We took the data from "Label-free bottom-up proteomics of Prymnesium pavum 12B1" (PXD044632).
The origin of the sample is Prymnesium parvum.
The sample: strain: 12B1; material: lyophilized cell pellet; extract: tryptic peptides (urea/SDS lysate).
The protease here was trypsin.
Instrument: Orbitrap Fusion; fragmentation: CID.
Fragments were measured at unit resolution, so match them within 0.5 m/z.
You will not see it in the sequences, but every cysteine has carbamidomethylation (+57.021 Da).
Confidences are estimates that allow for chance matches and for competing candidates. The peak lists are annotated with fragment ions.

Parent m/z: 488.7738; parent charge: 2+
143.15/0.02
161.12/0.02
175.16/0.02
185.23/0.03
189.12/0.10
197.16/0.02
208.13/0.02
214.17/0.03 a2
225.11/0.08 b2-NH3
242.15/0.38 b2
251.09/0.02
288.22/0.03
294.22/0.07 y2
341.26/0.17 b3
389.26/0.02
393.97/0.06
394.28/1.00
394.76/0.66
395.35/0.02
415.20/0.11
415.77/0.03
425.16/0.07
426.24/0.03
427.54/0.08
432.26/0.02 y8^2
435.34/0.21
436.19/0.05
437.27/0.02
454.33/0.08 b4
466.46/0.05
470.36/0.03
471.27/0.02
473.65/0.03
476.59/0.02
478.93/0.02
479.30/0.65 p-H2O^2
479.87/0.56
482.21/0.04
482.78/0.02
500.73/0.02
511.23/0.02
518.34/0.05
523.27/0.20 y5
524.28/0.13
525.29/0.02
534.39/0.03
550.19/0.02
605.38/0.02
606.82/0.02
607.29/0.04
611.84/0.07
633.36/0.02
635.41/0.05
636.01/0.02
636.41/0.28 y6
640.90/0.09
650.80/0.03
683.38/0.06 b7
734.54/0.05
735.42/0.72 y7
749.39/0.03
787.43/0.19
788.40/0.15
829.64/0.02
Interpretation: LQVLGGDFK 99%
Modifications: none | Elemental formula: C45H73N11O13 | Precursor error: -6.0 ppm | Share of listed intensity explained: 38% | Backbone bonds with an ion: 5 of 8 | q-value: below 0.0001 | Organism: Prymnesium parvum | Order taken from the database: G5-D7, F8-K9